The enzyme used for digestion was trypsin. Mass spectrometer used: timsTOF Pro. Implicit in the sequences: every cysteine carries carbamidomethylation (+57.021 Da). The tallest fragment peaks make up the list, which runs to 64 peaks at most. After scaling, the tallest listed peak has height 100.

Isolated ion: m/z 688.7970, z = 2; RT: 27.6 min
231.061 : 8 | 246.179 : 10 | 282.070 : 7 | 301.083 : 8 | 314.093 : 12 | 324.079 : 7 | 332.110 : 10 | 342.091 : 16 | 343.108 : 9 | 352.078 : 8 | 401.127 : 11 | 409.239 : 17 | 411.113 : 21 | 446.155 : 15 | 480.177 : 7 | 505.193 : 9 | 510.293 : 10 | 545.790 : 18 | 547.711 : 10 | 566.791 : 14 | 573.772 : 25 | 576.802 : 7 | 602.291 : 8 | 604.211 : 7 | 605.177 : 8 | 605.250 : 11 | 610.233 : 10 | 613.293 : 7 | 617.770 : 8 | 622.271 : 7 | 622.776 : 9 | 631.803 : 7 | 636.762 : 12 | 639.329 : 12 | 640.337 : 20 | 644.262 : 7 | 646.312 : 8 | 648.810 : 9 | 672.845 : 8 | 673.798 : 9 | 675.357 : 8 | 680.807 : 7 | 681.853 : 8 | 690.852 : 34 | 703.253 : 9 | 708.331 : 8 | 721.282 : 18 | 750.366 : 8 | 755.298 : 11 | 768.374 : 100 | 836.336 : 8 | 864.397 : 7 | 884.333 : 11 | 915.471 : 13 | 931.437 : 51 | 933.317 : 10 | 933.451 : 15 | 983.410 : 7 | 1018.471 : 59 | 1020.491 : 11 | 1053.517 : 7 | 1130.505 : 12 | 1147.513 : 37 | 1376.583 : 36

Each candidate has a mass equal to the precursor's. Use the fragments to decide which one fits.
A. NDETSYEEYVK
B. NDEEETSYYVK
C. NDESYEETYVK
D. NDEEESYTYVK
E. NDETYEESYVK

C fits best.

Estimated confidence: 0.99
Fragment annotation:
y2: 246.18
int. DES: 332.11
b3-NH3: 342.09
y3: 409.24
b4: 446.16
y4: 510.29
y10-H2O++: 622.78
y5: 639.33
y6-H2O: 750.37
y6: 768.37
y7: 931.44
y8: 1018.47
y9-NH3: 1130.51
y9: 1147.51
precursor: 1376.58